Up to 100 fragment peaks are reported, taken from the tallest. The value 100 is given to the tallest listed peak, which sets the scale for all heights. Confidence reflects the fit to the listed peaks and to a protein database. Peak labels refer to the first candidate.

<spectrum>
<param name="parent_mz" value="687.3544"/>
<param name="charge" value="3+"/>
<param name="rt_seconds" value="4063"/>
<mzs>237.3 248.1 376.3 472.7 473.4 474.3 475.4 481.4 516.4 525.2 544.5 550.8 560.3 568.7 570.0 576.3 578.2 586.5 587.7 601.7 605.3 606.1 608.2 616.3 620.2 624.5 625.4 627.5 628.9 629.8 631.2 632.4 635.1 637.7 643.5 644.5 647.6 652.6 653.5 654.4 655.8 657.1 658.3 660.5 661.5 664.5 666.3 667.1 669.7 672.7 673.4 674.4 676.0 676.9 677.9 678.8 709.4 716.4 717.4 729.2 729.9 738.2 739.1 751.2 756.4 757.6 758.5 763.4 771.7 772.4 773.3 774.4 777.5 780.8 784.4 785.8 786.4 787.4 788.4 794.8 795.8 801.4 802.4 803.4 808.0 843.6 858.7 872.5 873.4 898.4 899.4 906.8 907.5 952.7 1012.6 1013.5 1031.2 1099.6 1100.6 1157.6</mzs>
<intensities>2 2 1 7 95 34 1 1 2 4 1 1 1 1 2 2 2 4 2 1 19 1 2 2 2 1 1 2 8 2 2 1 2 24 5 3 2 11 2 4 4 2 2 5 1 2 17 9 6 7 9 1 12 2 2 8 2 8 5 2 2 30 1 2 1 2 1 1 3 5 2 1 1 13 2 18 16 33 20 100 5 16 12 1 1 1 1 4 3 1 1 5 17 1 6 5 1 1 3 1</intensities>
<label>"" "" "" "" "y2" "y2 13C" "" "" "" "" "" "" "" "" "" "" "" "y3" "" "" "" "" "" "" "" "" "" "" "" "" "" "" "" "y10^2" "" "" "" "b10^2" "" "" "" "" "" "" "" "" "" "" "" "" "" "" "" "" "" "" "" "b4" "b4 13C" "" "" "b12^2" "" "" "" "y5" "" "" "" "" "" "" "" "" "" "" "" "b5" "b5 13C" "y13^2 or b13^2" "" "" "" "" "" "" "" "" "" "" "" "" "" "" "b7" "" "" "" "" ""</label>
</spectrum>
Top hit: (tmt)-NQDEAPQSGM(ox)NGLPK(tmt)
Conf.: very strong, 99%
Mods: a TMT 6/10/11-plex tag on the N-terminus, oxidation on M10 and a TMT 6/10/11-plex tag on K15; Calculated mass: 2059.0410 Da; Mass error: +0.2 ppm; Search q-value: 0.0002; Protein: Sarcoplasmic/endoplasmic reticulum calcium ATPase regulator ARLN (Arln, Q99M08); Position in protein: 26-40; Neutral mass: 2059.041 Da

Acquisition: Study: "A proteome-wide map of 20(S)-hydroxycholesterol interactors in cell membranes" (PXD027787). The biological source of the sample is Mus musculus. The sample: strain: NIH3T3; material: cell lysate; extract: biotinylated 20(S)-hydroxycholesterol probe pulldown; method: TMT6plex labelling, real-time search. Digestion was done with trypsin. Fragmentation by CID. Low-resolution MS/MS; allow 0.5 m/z on fragment masses.